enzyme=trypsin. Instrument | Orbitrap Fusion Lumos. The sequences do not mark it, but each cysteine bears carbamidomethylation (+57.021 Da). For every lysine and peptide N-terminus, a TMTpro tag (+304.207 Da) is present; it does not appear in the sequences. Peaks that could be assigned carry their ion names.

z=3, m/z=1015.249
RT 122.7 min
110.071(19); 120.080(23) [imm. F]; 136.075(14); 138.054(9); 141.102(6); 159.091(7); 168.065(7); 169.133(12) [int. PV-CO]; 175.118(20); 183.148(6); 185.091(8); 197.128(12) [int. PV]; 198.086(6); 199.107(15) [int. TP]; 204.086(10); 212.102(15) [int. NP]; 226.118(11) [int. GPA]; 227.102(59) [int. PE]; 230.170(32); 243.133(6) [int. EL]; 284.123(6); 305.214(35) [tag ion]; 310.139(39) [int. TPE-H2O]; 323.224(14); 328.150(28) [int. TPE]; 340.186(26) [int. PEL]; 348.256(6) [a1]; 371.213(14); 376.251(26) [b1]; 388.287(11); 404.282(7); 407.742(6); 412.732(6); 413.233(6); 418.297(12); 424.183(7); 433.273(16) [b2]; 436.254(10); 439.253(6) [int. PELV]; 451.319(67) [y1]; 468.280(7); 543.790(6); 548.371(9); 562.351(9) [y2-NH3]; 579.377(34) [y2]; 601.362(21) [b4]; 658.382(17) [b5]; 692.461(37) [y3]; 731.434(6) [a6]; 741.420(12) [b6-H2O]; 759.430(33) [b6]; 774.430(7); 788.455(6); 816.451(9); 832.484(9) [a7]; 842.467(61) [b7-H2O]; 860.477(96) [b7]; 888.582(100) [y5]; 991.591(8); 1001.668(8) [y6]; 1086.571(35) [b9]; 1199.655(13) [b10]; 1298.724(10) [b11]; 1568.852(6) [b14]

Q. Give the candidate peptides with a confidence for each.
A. AGPAGTTPELVGVNPETFLPVLQK
Match probability: 0.99

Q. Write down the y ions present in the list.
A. y1, y2, y3, y5 and y6.

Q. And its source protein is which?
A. Two pore channel protein 2 (Tpcn2, Q8BWC0), residues 329 to 352.